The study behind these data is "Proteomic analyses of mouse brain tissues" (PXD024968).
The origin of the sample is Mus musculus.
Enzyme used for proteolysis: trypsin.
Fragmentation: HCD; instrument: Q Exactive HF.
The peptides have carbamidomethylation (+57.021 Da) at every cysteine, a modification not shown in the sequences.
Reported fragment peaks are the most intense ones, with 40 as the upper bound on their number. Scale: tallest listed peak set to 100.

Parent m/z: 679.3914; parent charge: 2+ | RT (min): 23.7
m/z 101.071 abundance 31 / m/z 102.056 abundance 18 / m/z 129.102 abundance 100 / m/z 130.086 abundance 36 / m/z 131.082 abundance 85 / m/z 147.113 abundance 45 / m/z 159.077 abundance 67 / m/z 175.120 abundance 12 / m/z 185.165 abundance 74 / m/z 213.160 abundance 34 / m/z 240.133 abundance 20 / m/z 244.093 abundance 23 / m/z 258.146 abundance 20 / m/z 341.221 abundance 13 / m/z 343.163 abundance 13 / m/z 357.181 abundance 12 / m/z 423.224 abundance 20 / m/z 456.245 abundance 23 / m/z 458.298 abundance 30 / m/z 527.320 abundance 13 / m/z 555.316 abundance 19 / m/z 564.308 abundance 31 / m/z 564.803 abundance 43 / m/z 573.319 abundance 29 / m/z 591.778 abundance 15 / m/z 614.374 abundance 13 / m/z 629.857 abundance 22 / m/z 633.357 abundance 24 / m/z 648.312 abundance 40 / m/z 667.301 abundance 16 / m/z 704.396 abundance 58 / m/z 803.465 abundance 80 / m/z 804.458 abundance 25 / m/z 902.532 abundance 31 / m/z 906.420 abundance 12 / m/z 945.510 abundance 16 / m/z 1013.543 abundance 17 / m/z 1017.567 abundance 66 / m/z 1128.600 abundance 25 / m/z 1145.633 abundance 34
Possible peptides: {"VLQDVVATQKEK": "99%"}
Chemical formula: C59H104N16O20 | Calculated mass: 1356.7613 Da | Precursor mass error: +5.1 ppm | Matched intensity: 70% | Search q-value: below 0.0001 | Stretches of unproven order: T8-E11
Marked peaks:
y1+: 147.113
y5+: 633.357
y6+: 704.396
y7+: 803.465
y8+: 902.532
y9+: 1017.567
y10+: 1145.633
y10++: 573.319
y11++: 629.857
b2+: 213.160
b3+: 341.221
b4+: 456.245
b5+: 555.316
y1-H2O+: 129.102
y1-NH3+: 130.086
y2-H2O+: 258.146
y10-NH3+: 1128.600
y10-H2O++: 564.308
y10-NH3++: 564.803
a2+: 185.165
a5+: 527.320
QD internal: 244.093
QDV internal: 343.163
LQD internal: 357.181
Q immonium: 101.071
E immonium: 102.056